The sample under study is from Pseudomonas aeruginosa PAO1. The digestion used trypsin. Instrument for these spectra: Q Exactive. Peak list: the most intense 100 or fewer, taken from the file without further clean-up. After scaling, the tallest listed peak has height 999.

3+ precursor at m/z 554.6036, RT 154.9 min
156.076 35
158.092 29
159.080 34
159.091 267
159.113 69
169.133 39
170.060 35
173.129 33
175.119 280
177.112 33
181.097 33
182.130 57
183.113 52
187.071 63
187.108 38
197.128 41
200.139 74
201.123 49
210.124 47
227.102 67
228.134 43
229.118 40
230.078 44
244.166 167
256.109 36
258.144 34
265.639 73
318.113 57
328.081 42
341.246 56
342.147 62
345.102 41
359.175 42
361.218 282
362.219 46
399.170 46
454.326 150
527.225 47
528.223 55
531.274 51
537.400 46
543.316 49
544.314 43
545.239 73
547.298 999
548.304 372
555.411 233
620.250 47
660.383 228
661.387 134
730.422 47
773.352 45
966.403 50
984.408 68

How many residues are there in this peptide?
14 residues in total.

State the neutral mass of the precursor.
1660.789 Da, obtained as 3 × (m/z − 1.00728).

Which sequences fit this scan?
QVMGELDNDIWSVR
How sure: 99%
Competing matches: -

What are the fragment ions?
y1	175.119
y3	361.218
y4	547.298
y5	660.383
b2	228.134
b3	359.175
b5	545.239
b7	773.352
y1-NH3	158.092
y4-NH3++	265.639
b2-H2O	210.124
b3-NH3	342.147
b4-NH3	399.170
b5-H2O	527.225
b9-H2O	984.408
a2	200.139
internal-SV-CO	159.113
internal-GE	187.071
internal-SV	187.108
internal-LD-CO	201.123
internal-LD	229.118
internal-DN	230.078
internal-MGE	318.113
internal-DND	345.102
imm. W	159.091
y3 isotope	362.219
y4 isotope	548.304
y5 isotope	661.387

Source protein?
Tyrosine porin OpdT (opdT, Q9I0X7), residues 281 to 294.

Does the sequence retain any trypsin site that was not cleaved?
No missed sites.

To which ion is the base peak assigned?
m/z 547.298 corresponds to y4, i.e. the last 4 residues (WSVR), charge 1+.